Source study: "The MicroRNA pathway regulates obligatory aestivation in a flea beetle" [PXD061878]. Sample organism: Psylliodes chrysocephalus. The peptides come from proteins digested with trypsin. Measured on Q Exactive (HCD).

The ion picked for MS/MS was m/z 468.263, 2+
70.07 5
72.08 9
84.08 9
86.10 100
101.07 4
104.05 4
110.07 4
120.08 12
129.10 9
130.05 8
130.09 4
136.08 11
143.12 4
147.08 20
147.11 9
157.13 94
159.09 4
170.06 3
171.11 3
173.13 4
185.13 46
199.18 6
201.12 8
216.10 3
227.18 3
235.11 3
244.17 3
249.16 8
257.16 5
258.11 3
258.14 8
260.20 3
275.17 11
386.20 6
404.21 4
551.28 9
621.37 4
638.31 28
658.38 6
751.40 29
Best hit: ALLSFEQK (confidence 99%)
Elemental formula: C43H70N10O13
Monoisotopic mass: 934.5124 Da
Explained intensity: 80%
Cleavages seen: 6 of 7
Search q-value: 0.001
From protein: NADP-dependent oxidoreductase domain-containing protein (PSYICH_LOCUS8373, A0A9P0GEQ4)
Position in protein: 307-314
Protein's organism: Psylliodes chrysocephalus
Observed mass: 934.511 Da
Identified fragments: 84.08 [immonium K-17] | 86.10 [immonium L/I] | 101.07 [immonium Q] | 120.08 [immonium F] | 129.10 [y1-18] | 130.09 [y1-17] | 147.11 [y1] | 157.13 [a2] | 173.13 [int(LS-28)] | 185.13 [b2] | 199.18 [int(LL-28)] | 201.12 [int(LS)] | 227.18 [int(LL)] | 235.11 [int(SF)] | 257.16 [y2-18] | 258.11 [int(EQ)] | 258.14 [y2-17] | 275.17 [y2] | 386.20 [y3-18] | 404.21 [y3] | 551.28 [y4] | 638.31 [y5] | 751.40 [y6]